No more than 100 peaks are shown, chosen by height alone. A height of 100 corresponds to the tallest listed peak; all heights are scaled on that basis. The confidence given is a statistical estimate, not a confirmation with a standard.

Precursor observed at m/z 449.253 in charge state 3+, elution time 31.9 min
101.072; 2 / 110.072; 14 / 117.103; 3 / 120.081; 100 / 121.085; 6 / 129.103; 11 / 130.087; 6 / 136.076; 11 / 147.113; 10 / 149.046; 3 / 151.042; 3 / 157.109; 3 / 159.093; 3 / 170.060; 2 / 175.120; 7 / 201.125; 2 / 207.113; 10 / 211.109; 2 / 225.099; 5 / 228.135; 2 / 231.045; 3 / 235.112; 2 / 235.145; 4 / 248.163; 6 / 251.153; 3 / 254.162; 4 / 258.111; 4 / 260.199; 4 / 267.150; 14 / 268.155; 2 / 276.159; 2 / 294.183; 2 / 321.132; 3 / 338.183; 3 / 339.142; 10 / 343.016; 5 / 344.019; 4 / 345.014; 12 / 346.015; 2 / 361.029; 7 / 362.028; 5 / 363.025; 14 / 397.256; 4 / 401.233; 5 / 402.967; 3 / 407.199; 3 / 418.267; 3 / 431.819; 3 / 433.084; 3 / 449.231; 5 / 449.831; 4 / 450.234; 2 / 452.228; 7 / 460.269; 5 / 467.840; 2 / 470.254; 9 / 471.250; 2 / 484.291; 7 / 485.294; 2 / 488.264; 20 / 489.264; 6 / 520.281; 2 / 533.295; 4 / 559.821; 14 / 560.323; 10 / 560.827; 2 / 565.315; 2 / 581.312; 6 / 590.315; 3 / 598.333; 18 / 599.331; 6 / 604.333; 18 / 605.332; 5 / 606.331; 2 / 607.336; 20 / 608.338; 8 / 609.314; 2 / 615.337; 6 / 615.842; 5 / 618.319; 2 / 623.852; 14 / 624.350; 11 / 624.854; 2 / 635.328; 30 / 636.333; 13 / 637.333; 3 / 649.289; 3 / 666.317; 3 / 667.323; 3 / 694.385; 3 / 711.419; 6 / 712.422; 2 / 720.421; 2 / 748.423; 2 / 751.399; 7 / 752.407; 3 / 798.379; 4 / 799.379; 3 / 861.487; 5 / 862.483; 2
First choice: RPFSFINSHIK
Reliability: confident
Modifications: none
Calculated mass: 1344.7303 Da
Matched intensity: 54%
Bonds covered: 9 of 10
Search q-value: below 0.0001
From protein: Altered inheritance rate of mitochondria protein 25 (AIM25, P47140)
Position in protein: 154-164
Observed mass: 1344.737 Da
Fragment assignments:
imm H: 110.07
imm F: 120.08
imm F+i: 121.09
y1-H2O: 129.10
y1-NH3: 130.09
y1: 147.11
SH internal: 225.10
IN internal: 228.14
HI internal: 251.15
b2: 254.16
y2: 260.20
NSH-H2O internal: 321.13
SHI internal: 338.18
NSH internal: 339.14
y3: 397.26
b3: 401.23
INSH internal: 452.23
a4: 460.27
b4-H2O: 470.25
y4: 484.29
y4+i: 485.29
b4: 488.26
b4+i: 489.26
y5-NH3: 581.31
y5: 598.33
y5+i: 599.33
a5: 607.34
a5+i: 608.34
b5: 635.33
b5+i: 636.33
b5+2i: 637.33
y6-NH3: 694.39
y6: 711.42
y6+i: 712.42
a6: 720.42
b6: 748.42

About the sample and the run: Sample: Saccharomyces cerevisiae. Recorded for this sample: material: mitochondria; genotype: wild type; method: Orbitrap Exploris 480, DDA positive mode. Enzyme: trypsin. Fragmentation: HCD.